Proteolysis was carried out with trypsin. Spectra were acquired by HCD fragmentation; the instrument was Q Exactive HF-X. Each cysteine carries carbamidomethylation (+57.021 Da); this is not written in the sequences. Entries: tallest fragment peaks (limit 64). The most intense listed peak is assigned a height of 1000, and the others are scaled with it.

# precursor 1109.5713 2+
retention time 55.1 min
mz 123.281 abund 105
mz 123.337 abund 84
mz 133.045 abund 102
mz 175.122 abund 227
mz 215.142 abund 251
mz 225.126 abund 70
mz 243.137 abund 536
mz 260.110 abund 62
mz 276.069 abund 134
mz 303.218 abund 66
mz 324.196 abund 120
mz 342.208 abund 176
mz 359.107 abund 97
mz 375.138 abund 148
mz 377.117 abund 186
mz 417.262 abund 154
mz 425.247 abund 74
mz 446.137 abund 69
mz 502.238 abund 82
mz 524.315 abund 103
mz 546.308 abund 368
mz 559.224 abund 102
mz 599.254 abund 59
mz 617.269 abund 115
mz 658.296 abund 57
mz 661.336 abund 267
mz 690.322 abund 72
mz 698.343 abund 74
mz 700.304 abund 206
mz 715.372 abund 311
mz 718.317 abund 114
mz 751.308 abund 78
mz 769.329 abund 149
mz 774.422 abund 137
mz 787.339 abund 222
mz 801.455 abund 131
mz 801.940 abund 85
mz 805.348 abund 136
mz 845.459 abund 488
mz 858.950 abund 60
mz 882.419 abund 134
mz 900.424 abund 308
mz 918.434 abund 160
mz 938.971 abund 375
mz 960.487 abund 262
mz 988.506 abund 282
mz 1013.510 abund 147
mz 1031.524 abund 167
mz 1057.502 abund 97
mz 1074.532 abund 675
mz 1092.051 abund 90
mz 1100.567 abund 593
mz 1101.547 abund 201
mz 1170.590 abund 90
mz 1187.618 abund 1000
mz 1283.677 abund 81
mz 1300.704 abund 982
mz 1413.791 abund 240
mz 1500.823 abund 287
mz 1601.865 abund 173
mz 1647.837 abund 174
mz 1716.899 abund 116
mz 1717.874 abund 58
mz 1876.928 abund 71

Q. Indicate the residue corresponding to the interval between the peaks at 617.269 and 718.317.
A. Taking the difference yields 101.048, in agreement with threonine (T), residue mass 101.048.

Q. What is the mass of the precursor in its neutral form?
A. Computed: 2217.128 Da. Method: (m/z − 1.00728) × 2.

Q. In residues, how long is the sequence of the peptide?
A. Residue count: 19.

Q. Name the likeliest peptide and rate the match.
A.
* ELVCDTSIILNDALDENKR (99%)

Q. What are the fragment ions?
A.
m/z 1187.618: y(10)
m/z 1300.704: y(11)
m/z 1074.532: y(9)
m/z 1100.567: parent-H2O²⁺
m/z 243.137: b(2)
m/z 845.459: y(7)
m/z 938.971: y(16)²⁺
m/z 546.308: y(4)
m/z 900.424: b(8)-H2O
m/z 1500.823: y(13)
m/z 988.506: y(17)²⁺
m/z 661.336: y(5)
m/z 960.487: y(8)
m/z 215.142: a(2)
m/z 1413.791: y(12)
m/z 175.122: y(1)
m/z 787.339: b(7)-H2O
m/z 700.304: b(6)-H2O
m/z 377.117: CDT internal
m/z 342.208: b(3)
m/z 1601.865: y(14)
m/z 1031.524: b(9)
m/z 918.434: b(8)
m/z 417.262: y(3)
m/z 375.138: VCD internal
m/z 1013.510: b(9)-H2O
m/z 774.422: y(6)
m/z 805.348: b(7)
m/z 276.069: CD internal
m/z 324.196: b(3)-H2O
m/z 1716.899: y(15)
m/z 617.269: b(5)
m/z 718.317: b(6)
m/z 133.045: Imm-C(cam)
m/z 359.107: CDT-H2O internal
m/z 1057.502: y(9)-NH3
m/z 1170.590: y(10)-NH3
m/z 502.238: b(4)
m/z 1283.677: y(11)-NH3
m/z 690.322: a(6)
m/z 1876.928: y(16)
m/z 225.126: b(2)-H2O
m/z 303.218: y(2)
m/z 260.110: VC internal
m/z 858.950: y(15)²⁺
m/z 599.254: b(5)-H2O

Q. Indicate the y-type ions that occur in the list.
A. y1, y2, y3, y4, y5, y6, y7, y8, y9, y10, y11, y12, y13, y14, y15, y16 and y17.

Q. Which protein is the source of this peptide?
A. Adenylosuccinate synthetase (purA, A0A1D2LGJ9, Brochothrix thermosphacta), residues 198 to 216.

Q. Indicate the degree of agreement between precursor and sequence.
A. Theory gives m/z 1109.5546; the error is then +15.0 ppm.